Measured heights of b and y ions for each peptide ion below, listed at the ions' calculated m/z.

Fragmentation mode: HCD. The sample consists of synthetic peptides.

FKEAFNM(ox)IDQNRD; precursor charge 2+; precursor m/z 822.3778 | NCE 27
1) [276.171, 92] "b2"
2) [290.146, 9] "y2"
3) [404.189, 17] "y3"
4) [405.213, 78] "b3"
5) [476.250, 34] "b4"
6) [532.247, 85] "y4"
7) [623.319, 29] "b5"
8) [647.274, 71] "y5"
9) [684.796, 9] "y11 2+"
10) [737.362, 12] "b6"
11) [748.844, 76] "y12 2+"
12) [755.859, 37] "b12 2+"
13) [760.358, 38] "y6"
14) [907.394, 29] "y7"
15) [997.481, 19] "b8"
16) [1021.437, 62] "y8"
17) [1112.508, 29] "b9"
18) [1168.505, 65] "y9"
19) [1239.542, 68] "y10"
20) [1240.567, 30] "b10"
21) [1368.585, 100] "y11"

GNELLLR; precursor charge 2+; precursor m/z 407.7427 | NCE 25
1) [172.072, 30] "b2"
2) [175.119, 19] "y1"
3) [257.689, 1] "y4 2+"
4) [288.203, 36] "y2"
5) [301.114, 17] "b3"
6) [322.211, 1] "y5 2+"
7) [379.232, 1] "y6 2+"
8) [401.287, 100] "y3"
9) [414.198, 3] "b4"
10) [514.371, 56] "y4"
11) [527.282, 1] "b5"
12) [643.414, 57] "y5"

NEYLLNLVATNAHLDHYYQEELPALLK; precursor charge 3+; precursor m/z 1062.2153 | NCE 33
1) [147.113, 5] "y1"
2) [244.093, 63] "b2"
3) [260.197, 9] "y2"
4) [373.281, 10] "y3"
5) [407.156, 100] "b3"
6) [444.318, 2] "y4"
7) [520.240, 27] "b4"
8) [541.371, 68] "y5"
9) [633.324, 7] "b5"
10) [654.455, 10] "y6"
11) [747.367, 4] "b6"
12) [783.497, 5] "y7"
13) [860.451, 6] "b7"
14) [912.540, 6] "y8"
15) [934.981, 6] "y15 2+"
16) [970.499, 4] "y16 2+"
17) [1027.521, 3] "y17 2+"
18) [1078.045, 12] "y18 2+"
19) [1113.563, 24] "y19 2+"
20) [1163.097, 18] "y20 2+"
21) [1203.662, 9] "y10"
22) [1219.639, 9] "y21 2+"
23) [1276.661, 19] "y22 2+"
24) [1333.203, 13] "y23 2+"
25) [1366.725, 6] "y11"
26) [1389.745, 4] "y24 2+"
27) [1503.784, 5] "y12"
28) [1618.811, 6] "y13"
29) [1731.895, 3] "y14"

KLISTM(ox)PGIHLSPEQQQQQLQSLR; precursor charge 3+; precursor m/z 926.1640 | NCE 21
1) [175.119, 22] "y1"
2) [242.186, 13] "b2"
3) [355.270, 20] "b3"
4) [375.235, 30] "y3"
5) [442.302, 7] "b4"
6) [503.294, 19] "y4"
7) [547.805, 38] "b10 2+"
8) [604.347, 41] "b11 2+"
9) [616.378, 21] "y5"
10) [647.863, 84] "b12 2+"
11) [690.385, 31] "b6"
12) [696.389, 6] "b13 2+"
13) [741.887, 100] "y12 2+"
14) [744.436, 20] "y6"
15) [760.911, 21] "b14 2+"
16) [785.403, 20] "y13 2+"
17) [824.940, 13] "b15 2+"
18) [841.945, 19] "y14 2+"
19) [872.495, 20] "y7"
20) [888.969, 26] "b16 2+"
21) [910.474, 45] "y15 2+"
22) [952.999, 15] "b17 2+"
23) [957.544, 24] "b9"
24) [1000.553, 21] "y8"
25) [1017.028, 14] "b18 2+"
26) [1044.053, 63] "y18 2+"
27) [1081.057, 15] "b19 2+"
28) [1094.603, 6] "b10"
29) [1117.571, 9] "y19 2+"
30) [1128.612, 15] "y9"
31) [1137.599, 17] "b20 2+"
32) [1168.095, 16] "y20 2+"
33) [1201.628, 26] "b21 2+"
34) [1207.687, 9] "b11"
35) [1211.611, 47] "y21 2+"
36) [1256.671, 11] "y10"
37) [1268.153, 39] "y22 2+"
38) [1294.719, 23] "b12"
39) [1301.687, 18] "b23 2+"
40) [1324.695, 22] "y23 2+"
41) [1482.766, 38] "y12"
42) [1569.798, 18] "y13"

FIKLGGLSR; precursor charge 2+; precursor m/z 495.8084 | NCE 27
1) [175.119, 3] "y1"
2) [261.160, 17] "b2"
3) [365.732, 100] "y7 2+"
4) [375.235, 1] "y3"
5) [389.255, 6] "b3"
6) [422.274, 14] "y8 2+"
7) [432.257, 6] "y4"
8) [489.278, 68] "y5"
9) [502.339, 19] "b4"
10) [559.360, 2] "b5"
11) [602.362, 72] "y6"
12) [730.457, 68] "y7"
13) [843.541, 2] "y8"

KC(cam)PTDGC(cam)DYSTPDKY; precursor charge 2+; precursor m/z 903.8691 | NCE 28
1) [182.081, 2] "y1"
2) [289.133, 100] "b2"
3) [310.176, 29] "y2"
4) [425.203, 6] "y3"
5) [522.256, 94] "y4"
6) [602.260, 37] "b5"
7) [623.304, 17] "y5"
8) [710.336, 13] "y6"
9) [759.806, 44] "y13 2+"
10) [813.332, 11] "b14 2+"
11) [839.822, 79] "y14 2+"
12) [873.399, 25] "y7"
13) [934.339, 22] "b8"
14) [988.426, 7] "y8"
15) [1097.403, 13] "b9"
16) [1184.435, 9] "b10"
17) [1205.478, 31] "y10"
18) [1285.482, 38] "b11"
19) [1320.505, 9] "y11"
20) [1497.562, 3] "b13"
21) [1518.605, 48] "y13"

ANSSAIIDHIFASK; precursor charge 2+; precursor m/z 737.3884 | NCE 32
1) [147.113, 16] "y1"
2) [186.087, 64] "b2"
3) [234.145, 38] "y2"
4) [273.119, 24] "b3"
5) [305.182, 24] "y3"
6) [360.151, 8] "b4"
7) [431.188, 19] "b5"
8) [452.250, 49] "y4"
9) [455.225, 2] "b9 2+"
10) [465.756, 5] "y8 2+"
11) [522.298, 14] "y9 2+"
12) [544.273, 10] "b6"
13) [557.816, 11] "y10 2+"
14) [565.334, 17] "y5"
15) [601.332, 12] "y11 2+"
16) [644.848, 23] "y12 2+"
17) [657.357, 2] "b7"
18) [701.870, 11] "y13 2+"
19) [702.393, 45] "y6"
20) [772.384, 2] "b8"
21) [817.420, 59] "y7"
22) [909.442, 13] "b9"
23) [930.504, 100] "y8"
24) [1022.527, 12] "b10"
25) [1043.588, 58] "y9"
26) [1114.625, 37] "y10"
27) [1169.595, 9] "b11"
28) [1201.658, 26] "y11"
29) [1240.632, 7] "b12"
30) [1288.690, 26] "y12"

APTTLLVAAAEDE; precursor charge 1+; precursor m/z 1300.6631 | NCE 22
1) [270.145, 1] "b3"
2) [371.193, 1] "b4"
3) [463.167, 1] "y4"
4) [484.277, 8] "b5"
5) [534.204, 1] "y5"
6) [597.361, 35] "b6"
7) [605.241, 5] "y6"
8) [696.429, 100] "b7"
9) [704.310, 12] "y7"
10) [767.466, 89] "b8"
11) [817.394, 11] "y8"
12) [838.503, 100] "b9"
13) [909.540, 80] "b10"
14) [930.478, 2] "y9"
15) [1031.526, 2] "y10"
16) [1038.583, 70] "b11"
17) [1132.573, 1] "y11"
18) [1153.610, 43] "b12"
19) [1229.626, 1] "y12"

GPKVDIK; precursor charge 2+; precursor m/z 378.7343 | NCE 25
1) [147.113, 43] "y1"
2) [155.081, 11] "b2"
3) [260.197, 99] "y2"
4) [283.176, 11] "b3"
5) [350.224, 7] "y6 2+"
6) [375.224, 2] "y3"
7) [382.245, 9] "b4"
8) [474.292, 9] "y4"
9) [497.272, 100] "b5"
10) [602.387, 11] "y5"
11) [610.356, 12] "b6"

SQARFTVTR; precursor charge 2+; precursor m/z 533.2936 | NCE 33
1) [175.119, 100] "y1"
2) [216.098, 53] "b2"
3) [276.167, 15] "y2"
4) [287.135, 9] "b3"
5) [346.180, 3] "b6 2+"
6) [375.235, 10] "y3"
7) [390.230, 4] "y6 2+"
8) [395.714, 3] "b7 2+"
9) [425.748, 12] "y7 2+"
10) [443.236, 15] "b4"
11) [446.238, 4] "b8 2+"
12) [476.283, 18] "y4"
13) [489.778, 6] "y8 2+"
14) [590.305, 5] "b5"
15) [623.351, 44] "y5"
16) [691.352, 21] "b6"
17) [790.421, 38] "b7"
18) [891.468, 38] "b8"

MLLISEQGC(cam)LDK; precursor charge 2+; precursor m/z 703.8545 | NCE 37
1) [147.113, 8] "y1"
2) [245.132, 100] "b2"
3) [262.140, 11] "y2"
4) [358.216, 26] "b3"
5) [375.224, 11] "y3"
6) [535.254, 13] "y4"
7) [592.276, 24] "y5"
8) [720.334, 13] "y6"
9) [849.377, 10] "y7"
10) [936.409, 54] "y8"
11) [1049.493, 23] "y9"
12) [1162.577, 13] "y10"

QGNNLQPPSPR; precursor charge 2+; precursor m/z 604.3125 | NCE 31
1) [175.119, 1] "y1"
2) [186.087, 2] "b2"
3) [272.172, 4] "y2"
4) [277.158, 1] "y5 2+"
5) [300.130, 2] "b3"
6) [341.188, 1] "y6 2+"
7) [359.204, 2] "y3"
8) [414.173, 1] "b4"
9) [456.257, 6] "y4"
10) [527.257, 2] "b5"
11) [553.309, 100] "y5"
12) [655.316, 2] "b6"
13) [681.368, 21] "y6"
14) [794.452, 7] "y7"
15) [908.495, 6] "y8"
16) [1022.538, 4] "y9"
17) [1079.559, 4] "y10"

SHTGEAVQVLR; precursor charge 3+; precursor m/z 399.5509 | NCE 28
1) [175.119, 17] "y1"
2) [194.139, 1] "y3 2+"
3) [225.098, 18] "b2"
4) [256.609, 1] "b5 2+"
5) [258.169, 2] "y4 2+"
6) [288.203, 18] "y2"
7) [292.127, 4] "b6 2+"
8) [307.703, 2] "y5 2+"
9) [326.146, 7] "b3"
10) [341.661, 2] "b7 2+"
11) [383.167, 3] "b4"
12) [387.271, 48] "y3"
13) [512.210, 20] "b5"
14) [515.330, 100] "y4"
15) [583.247, 81] "b6"
16) [614.398, 6] "y5"
17) [682.315, 13] "b7"
18) [685.436, 1] "y6"
19) [810.374, 3] "b8"